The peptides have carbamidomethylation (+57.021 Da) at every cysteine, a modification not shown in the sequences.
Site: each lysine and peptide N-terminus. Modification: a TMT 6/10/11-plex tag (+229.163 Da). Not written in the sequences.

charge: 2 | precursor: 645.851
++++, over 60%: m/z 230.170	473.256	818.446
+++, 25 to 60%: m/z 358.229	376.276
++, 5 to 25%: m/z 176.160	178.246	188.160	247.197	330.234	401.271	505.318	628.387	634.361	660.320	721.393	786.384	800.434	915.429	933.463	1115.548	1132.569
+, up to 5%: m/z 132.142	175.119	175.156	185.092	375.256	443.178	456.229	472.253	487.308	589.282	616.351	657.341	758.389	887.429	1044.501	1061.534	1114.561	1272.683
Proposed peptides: {"QDPSEEK": "99%"}
Mods: only the fixed ones
Molecular formula: C49[13C]8H93N11[15N]2O20
Explained intensity: 78%
Bond coverage: 6 of 6
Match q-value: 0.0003
Protein match: Calsyntenin-1 (CLSTN1, O94985)
Position in protein: 433-439
Taxon: Homo sapiens
Neutral mass: 1289.687 Da
Order not fixed by the main ion series: none
Peak assignments: y1 at 376.276; y2 at 505.318; y3 at 634.361; y4 at 721.393; y5 at 818.446; b1 at 358.229; b2 at 473.256; b4 at 657.341; b5 at 786.384; b6 at 915.429; y2-H2O at 487.308; y3-H2O at 616.351; y5-H2O at 800.434; b2-NH3 at 456.229; a1 at 330.234; a5 at 758.389; a6 at 887.429; int(PS) at 185.092; int(PSEE) at 443.178; intact tag at 230.170

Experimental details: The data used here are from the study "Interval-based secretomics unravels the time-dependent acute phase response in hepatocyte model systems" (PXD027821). In terms of species, the sample is from Homo sapiens. The sample: material: secretome (cell culture supernatant). Enzyme: trypsin. The instrument was Q Exactive.